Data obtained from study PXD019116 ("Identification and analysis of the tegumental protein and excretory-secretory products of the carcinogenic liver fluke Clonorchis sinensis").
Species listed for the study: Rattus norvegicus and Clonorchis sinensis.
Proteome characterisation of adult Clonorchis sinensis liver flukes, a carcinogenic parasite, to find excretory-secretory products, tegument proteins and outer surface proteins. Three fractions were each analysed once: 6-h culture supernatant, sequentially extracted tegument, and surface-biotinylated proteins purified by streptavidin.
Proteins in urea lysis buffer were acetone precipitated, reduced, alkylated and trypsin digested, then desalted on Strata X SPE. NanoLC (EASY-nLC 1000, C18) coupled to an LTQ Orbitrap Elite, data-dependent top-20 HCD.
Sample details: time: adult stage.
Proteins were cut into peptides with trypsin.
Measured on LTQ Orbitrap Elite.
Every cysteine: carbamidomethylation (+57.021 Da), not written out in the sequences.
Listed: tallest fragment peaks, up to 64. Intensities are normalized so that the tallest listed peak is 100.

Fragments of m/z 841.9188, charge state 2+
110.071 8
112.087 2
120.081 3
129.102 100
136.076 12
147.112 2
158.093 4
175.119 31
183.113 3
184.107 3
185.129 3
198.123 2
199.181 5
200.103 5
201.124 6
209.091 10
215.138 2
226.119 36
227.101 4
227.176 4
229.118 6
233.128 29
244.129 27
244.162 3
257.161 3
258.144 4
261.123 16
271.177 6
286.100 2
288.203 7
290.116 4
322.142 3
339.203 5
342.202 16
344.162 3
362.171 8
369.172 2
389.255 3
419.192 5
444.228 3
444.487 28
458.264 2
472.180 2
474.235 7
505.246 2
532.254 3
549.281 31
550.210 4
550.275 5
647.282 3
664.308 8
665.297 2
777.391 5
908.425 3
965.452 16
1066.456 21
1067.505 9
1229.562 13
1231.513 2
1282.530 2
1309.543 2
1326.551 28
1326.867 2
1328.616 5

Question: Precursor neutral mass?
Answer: 1681.823 Da, obtained as 2 × (m/z − 1.00728).

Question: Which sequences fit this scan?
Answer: LDKPYTGMIDCTIR
Match confidence: very strong

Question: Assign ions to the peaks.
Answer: 112.087 immonium R-NH3, 136.076 immonium Y, 158.093 y1-NH3, 175.119 y1, 201.124 a2, 229.118 b2, 271.177 y2-NH3, 288.203 y2, 290.116 TGM internal, 322.142 YTG internal, 339.203 b3-H2O, 344.162 PYT-H2O internal, 362.171 PYT internal, 419.192 PYTG internal, 532.254 y4-NH3, 549.281 y4, 647.282 y5-NH3, 664.308 y5, 777.391 y6, 908.425 y7, 965.452 y8, 1229.562 y10

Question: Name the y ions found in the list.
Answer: y1, y2, y4, y5, y6, y7, y8 and y10.